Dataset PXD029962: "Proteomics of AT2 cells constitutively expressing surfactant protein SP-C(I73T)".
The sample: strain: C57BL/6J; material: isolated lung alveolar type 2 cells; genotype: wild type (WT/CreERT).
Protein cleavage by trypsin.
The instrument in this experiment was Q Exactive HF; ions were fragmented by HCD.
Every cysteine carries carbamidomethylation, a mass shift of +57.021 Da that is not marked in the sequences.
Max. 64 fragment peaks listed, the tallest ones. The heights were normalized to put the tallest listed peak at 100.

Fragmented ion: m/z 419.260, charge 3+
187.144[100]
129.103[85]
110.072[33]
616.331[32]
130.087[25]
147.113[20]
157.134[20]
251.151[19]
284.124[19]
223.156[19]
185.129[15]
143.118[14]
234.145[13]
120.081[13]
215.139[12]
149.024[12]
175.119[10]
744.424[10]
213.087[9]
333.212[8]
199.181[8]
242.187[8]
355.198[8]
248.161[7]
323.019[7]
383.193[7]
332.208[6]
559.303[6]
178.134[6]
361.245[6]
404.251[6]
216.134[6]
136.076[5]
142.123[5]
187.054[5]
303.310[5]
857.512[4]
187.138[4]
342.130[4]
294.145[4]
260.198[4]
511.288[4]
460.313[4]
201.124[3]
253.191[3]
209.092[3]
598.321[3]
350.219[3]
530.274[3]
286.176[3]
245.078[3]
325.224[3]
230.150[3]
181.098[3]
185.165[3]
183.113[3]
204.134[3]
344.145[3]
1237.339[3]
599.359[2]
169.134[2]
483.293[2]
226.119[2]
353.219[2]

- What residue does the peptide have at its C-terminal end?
  Lysine, symbol K.

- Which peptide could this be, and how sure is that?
  TLALIKPDAVSK (99%)

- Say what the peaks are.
  147.113 = y1; 234.145 = y2; 333.212 = y3; 404.251 = y4; 616.331 = y6; 744.424 = y7; 857.512 = y8; 215.139 = b2; 286.176 = b3; 129.103 = y1-18; 130.087 = y1-17; 216.134 = y2-18; 598.321 = y6-18; 187.144 = a2; 284.124 = PDA internal; 383.193 = PDAV internal

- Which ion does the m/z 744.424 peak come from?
  The peak at m/z 744.424 is assigned to y7, which represents the last 7 residues (KPDAVSK), charge 1+.

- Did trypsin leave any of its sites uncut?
  No missed cleavages.

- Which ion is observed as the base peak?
  The peak at m/z 187.144 is a2: the first 2 residues (TL), charge 1+, minus CO.

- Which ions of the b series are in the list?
  b2 and b3.